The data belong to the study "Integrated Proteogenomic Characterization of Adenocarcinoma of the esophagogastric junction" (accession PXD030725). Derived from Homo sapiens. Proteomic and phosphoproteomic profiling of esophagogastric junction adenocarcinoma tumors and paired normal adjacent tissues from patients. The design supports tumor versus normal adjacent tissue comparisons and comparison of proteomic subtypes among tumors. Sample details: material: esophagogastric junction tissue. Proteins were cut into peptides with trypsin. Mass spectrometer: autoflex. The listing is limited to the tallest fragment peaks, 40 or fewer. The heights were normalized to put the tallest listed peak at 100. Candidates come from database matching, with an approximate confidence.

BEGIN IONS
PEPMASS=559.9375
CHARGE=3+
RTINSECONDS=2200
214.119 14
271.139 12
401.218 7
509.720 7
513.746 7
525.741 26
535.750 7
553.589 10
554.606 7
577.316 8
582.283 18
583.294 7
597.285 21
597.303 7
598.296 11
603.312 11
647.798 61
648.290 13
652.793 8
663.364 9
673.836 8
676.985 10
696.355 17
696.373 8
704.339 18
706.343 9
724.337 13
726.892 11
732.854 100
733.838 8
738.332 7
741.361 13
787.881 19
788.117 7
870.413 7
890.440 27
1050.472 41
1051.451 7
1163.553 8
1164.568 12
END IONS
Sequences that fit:
* NVGLMIC[+57.0215]GHVHMGPR (99%)
PTMs: carbamidomethylation on C7
Elemental formula: C70H116N24O18S3
Bonds covered: 8 of 14
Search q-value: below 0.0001
Protein match: Solute carrier family 12 member 2 (SLC12A2, P55011)
Residues: 814-828
Organism: Homo sapiens
Observed mass: 1676.791 Da
Peaks accounted for:
- y5, 597.285
- y6, 696.355
- y8, 890.440
- y9, 1050.472
- y9 2+, 525.741
- y10, 1163.553
- y10 2+, 582.283
- y11 2+, 647.798
- y12 2+, 704.339
- y13 2+, 732.854
- b2, 214.119
- b3, 271.139
- y13-NH3 2+, 724.337
- int(VGLM), 401.218